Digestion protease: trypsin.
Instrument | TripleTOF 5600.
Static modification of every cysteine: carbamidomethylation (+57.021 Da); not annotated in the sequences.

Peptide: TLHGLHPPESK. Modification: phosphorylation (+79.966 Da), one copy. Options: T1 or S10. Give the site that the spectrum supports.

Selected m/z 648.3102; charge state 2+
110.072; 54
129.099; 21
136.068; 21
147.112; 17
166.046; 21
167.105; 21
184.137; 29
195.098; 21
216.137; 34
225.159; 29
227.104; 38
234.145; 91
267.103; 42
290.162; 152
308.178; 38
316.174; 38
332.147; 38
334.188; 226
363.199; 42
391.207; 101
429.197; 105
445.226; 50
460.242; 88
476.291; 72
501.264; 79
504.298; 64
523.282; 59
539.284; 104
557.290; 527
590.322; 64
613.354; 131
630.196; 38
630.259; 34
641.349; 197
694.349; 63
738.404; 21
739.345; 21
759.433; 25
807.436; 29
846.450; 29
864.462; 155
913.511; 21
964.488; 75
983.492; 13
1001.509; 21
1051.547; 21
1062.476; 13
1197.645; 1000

The site that agrees with y2 at 234.145, y5 at 557.290 and y8 at 864.462 is T1 and not S10. Localized to T1: T[Phospho]LHGLHPPESK.

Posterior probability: 0.99
What each peak is: 147.11: y1, 234.15: y2, 460.24: y4, 557.29: y5, 694.35: y6, 807.44: y7, 864.46: y8, 1001.51: y9, 501.26: y9++, 1062.48: b9, 216.14: y2-H2O, 539.28: y5-H2O, 846.45: y8-H2O, 983.49: y9-H2O, 334.19: b3-H3PO4, 391.21: b4-H3PO4, 504.30: b5-H3PO4, 641.35: b6-H3PO4, 738.40: b7-H3PO4, 964.49: b9-H3PO4, 1051.55: b10-H3PO4, 227.10: PE internal, 110.07: H immonium